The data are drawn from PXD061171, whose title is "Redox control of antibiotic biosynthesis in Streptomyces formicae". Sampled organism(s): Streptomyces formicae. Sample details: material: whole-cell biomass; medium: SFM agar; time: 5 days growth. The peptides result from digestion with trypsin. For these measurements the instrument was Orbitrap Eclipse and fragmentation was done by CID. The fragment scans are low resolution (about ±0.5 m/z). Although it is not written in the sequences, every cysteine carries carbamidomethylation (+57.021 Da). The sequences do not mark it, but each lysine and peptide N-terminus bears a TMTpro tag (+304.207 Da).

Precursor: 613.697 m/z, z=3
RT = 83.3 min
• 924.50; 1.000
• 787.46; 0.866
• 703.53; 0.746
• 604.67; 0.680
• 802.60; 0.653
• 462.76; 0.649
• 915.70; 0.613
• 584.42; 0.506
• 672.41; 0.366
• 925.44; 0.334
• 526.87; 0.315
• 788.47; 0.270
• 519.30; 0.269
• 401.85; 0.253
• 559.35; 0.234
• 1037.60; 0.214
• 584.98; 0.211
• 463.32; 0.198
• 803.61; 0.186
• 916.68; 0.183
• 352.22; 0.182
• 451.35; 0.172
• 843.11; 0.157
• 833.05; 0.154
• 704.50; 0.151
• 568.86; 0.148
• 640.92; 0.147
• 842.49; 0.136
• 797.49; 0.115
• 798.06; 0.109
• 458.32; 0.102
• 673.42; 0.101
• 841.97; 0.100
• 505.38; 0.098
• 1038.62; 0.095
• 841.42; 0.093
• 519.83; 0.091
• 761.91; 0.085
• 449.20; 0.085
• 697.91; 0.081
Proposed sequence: TVVVVLHDLNQAAR [0.99]
Modifications: only the fixed ones
Formula: C75[13C]7H140N22[15N]2O23
Monoisotopic mass: 1838.0699 Da
Share of listed intensity explained: 77%
Backbone bonds with an ion: 11 of 13
Species: Streptomyces formicae
Neutral mass: 1838.069 Da
Order not shown by the fragments: T1-V2
Annotated peaks:
462.76: y(8)²⁺
505.38: b(2)
519.30: y(9)²⁺
526.87: b(7)²⁺
559.35: y(5)
568.86: y(10)²⁺
584.42: b(8)²⁺
640.92: b(9)²⁺
672.41: y(6)
673.42: y(6) isotope
697.91: b(10)²⁺
703.53: b(4)
704.50: b(4) isotope
761.91: b(11)²⁺
787.46: y(7)
788.47: y(7) isotope
797.49: b(12)²⁺
802.60: b(5)
803.61: b(5) isotope
833.05: b(13)²⁺
915.70: b(6)
916.68: b(6) isotope
924.50: y(8)
925.44: y(8) isotope
1037.60: y(9)
1038.62: y(9) isotope